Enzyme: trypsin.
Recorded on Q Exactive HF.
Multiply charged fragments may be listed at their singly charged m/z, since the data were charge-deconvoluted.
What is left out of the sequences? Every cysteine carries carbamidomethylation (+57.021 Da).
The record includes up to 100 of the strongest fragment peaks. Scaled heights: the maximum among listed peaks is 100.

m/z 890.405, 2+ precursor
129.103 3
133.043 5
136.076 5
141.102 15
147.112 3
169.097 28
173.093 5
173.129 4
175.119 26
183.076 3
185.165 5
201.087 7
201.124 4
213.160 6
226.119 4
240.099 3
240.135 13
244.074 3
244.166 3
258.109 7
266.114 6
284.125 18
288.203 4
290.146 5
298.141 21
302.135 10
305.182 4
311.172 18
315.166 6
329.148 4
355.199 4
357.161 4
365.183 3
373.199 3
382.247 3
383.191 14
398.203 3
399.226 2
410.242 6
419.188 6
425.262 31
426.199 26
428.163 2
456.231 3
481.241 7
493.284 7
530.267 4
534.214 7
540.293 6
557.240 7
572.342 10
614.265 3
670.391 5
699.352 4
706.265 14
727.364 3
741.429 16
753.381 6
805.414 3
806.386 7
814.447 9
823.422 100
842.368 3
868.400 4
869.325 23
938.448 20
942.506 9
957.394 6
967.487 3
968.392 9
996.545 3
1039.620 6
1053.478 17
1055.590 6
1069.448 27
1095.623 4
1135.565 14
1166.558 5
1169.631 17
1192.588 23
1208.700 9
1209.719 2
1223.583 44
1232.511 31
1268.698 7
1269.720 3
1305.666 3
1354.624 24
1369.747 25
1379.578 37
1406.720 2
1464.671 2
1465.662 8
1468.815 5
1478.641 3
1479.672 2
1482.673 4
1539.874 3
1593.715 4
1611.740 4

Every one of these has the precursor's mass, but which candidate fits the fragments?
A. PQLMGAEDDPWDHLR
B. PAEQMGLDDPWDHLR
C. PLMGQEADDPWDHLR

PAEQMGLDDPWDHLR, listed as B. b and y ion matches: 10 for A, 18 for B and 9 for C.

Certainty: 90%
Peak assignments:
a2 141.102
b2 169.097
int AE-CO 173.093
y1 175.119
int AE-H2O 183.076
int AE 201.087
int EQ-H2O 240.099
int EQ 258.109
y2 288.203
b3 298.141
int AEQ 329.148
a4 398.203
y3 425.262
b4 426.199
y4 540.293
b5 557.240
b6 614.265
y6-H2O 805.414
y6 823.422
b8 842.368
y7 938.448
b9 957.394
y8 1053.478
y9 1166.558
y10 1223.583
y11 1354.624
y12-H2O 1464.671
y12-NH3 1465.662
y12 1482.673
y13-H2O 1593.715